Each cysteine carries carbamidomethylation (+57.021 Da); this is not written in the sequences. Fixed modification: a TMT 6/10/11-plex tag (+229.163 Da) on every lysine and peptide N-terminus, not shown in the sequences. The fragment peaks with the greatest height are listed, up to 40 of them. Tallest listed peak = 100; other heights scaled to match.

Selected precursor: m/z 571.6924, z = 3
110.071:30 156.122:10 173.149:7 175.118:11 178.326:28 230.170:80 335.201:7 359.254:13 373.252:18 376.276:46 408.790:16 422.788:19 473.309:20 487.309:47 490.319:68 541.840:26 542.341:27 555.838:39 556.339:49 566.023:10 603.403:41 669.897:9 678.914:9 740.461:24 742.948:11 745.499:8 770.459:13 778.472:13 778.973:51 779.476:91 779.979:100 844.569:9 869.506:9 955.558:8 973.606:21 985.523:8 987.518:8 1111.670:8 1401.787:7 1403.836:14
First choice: SKAVEHINK [firm]
Calculated mass: 1712.0553 Da
Share of listed intensity explained: 52%
Bond coverage: 6 of 8
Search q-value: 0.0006
Organism: Homo sapiens
Observed mass: 1712.055 Da
Cleavage: one end was not made by the enzyme
Stretches of unproven order: S1-A3
Peak identities:
230.170 → intact tag
490.319 → y2
556.339 → b6++ 13C
487.309 → b5++
376.276 → y1
603.403 → y3
555.838 → b6++
110.071 → immonium H
740.461 → y4
973.606 → b5
422.788 → b4++
373.252 → b3++
359.254 → y1-NH3
566.023 → prec-NH3+++
844.569 → b4
869.506 → y5
745.499 → b3

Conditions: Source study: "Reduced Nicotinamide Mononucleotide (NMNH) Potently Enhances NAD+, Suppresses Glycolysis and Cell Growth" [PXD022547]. The sample is from Homo sapiens. Experimental condition: material: cultured cells. The sample was digested using trypsin. Setup: Orbitrap Fusion Lumos, HCD.